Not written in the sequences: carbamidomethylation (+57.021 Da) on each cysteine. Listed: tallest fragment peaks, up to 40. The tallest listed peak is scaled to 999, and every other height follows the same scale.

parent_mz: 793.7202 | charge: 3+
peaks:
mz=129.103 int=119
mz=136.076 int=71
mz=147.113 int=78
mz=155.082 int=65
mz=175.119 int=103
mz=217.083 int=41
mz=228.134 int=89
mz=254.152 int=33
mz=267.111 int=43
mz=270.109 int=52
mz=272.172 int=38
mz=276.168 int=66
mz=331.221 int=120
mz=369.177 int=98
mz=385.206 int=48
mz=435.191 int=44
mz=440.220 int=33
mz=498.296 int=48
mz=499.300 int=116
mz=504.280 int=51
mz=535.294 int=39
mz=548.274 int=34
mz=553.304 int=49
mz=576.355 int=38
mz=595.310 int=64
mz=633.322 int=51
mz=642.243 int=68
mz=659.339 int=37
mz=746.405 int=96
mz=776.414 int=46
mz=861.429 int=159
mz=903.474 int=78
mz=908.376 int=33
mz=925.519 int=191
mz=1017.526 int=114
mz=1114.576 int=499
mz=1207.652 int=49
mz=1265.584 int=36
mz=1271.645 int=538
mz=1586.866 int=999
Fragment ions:
y1 +R	175.119
y2 +T	276.168
y4 +VE	504.280
y5 +E	633.322
y6 +L	746.405
y7 +D	861.429
y9 +GV	1017.526
y10 +P	1114.576
b6	553.304
b16	1265.584
b6-H2O	535.294
PGV internal	254.152
PGVD internal	369.177
GVDL internal	385.206
Top candidate: IGPPSTPSGGGGGGDAPGVDLEVETR
Chance of being right: 0.90
Monoisotopic mass: 2378.1350 Da
Error: +1.6 ppm
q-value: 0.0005
Protein: Riboflavin synthase (LOC100840951, I1IHS9)
Species: Brachypodium distachyon
Measured neutral mass: 2378.139 Da

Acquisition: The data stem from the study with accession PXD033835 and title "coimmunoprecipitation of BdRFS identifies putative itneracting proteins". Taxonomy: Brachypodium distachyon. Enzymatic digestion was performed using trypsin. MS/MS acquired on Q Exactive HF. Charge deconvolution was applied to those fragments whose charge was readable.